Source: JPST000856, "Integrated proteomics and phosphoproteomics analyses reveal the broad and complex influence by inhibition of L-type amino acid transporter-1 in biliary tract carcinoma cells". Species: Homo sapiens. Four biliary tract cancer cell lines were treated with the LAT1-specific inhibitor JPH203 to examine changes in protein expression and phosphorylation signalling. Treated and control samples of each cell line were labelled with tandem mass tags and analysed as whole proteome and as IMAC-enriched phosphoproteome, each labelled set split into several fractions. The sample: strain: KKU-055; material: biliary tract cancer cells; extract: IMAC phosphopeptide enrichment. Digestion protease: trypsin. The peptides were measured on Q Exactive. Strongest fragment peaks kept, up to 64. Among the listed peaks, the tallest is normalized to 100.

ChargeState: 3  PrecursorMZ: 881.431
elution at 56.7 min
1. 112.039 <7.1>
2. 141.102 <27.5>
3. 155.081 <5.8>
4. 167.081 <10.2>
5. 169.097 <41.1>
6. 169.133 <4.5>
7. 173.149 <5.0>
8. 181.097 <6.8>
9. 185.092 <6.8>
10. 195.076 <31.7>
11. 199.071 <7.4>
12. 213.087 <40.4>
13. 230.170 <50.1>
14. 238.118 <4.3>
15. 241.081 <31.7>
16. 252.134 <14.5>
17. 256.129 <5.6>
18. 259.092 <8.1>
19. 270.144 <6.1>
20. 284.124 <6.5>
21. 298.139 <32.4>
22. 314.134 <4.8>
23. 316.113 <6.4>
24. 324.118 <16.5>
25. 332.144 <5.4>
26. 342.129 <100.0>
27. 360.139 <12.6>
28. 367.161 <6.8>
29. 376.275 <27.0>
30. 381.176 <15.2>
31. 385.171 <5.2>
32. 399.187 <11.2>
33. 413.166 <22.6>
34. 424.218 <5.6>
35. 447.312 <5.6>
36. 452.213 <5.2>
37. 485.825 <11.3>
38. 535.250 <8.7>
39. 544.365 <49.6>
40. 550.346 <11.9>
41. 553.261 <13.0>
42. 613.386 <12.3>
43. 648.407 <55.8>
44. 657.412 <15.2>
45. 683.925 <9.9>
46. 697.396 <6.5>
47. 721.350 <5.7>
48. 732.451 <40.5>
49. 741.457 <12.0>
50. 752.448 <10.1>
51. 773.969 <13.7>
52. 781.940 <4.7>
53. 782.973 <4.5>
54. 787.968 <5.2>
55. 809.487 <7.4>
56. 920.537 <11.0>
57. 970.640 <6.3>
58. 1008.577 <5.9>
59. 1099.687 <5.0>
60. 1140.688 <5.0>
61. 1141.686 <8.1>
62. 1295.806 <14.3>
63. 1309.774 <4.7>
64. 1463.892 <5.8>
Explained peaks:
  342.129 b(3)-H2O
  648.407 y(8)-H3PO4++
  230.170 intact tag
  544.365 y(3)
  169.097 internal AP
  732.451 y(10)-H3PO4++
  298.139 internal PAE
  241.081 b(2)-H2O
  141.102 internal AP-CO
  376.275 y(1)
  413.166 b(4)-H2O
  252.134 internal TAP-H2O
  1295.806 y(8)-H3PO4
  360.139 b(3)
  613.386 y(4)-H3PO4
  550.346 y(6)-H3PO4++
  485.825 y(5)-H3PO4++
  399.187 internal ETAP
  683.925 y(9)-H3PO4++
  259.092 b(2)
  697.396 y(8)++
  970.640 y(5)-H3PO4
  270.144 internal TAP
  1463.892 y(10)-H3PO4
  447.312 y(2)
  332.144 a(3)
  1099.687 y(6)-H3PO4
  782.973 y(11)-H3PO4++
Candidate sequences:
1. [Acetyl]-SETAPAET[Phospho]ATPAPVEK[TMT6plex]S[Phospho]PAK[TMT6plex] - 75%
2. [Acetyl]-SETAPAETAT[Phospho]PAPVEK[TMT6plex]S[Phospho]PAK[TMT6plex] - 20%
Precursor neutral mass: 2641.271 Da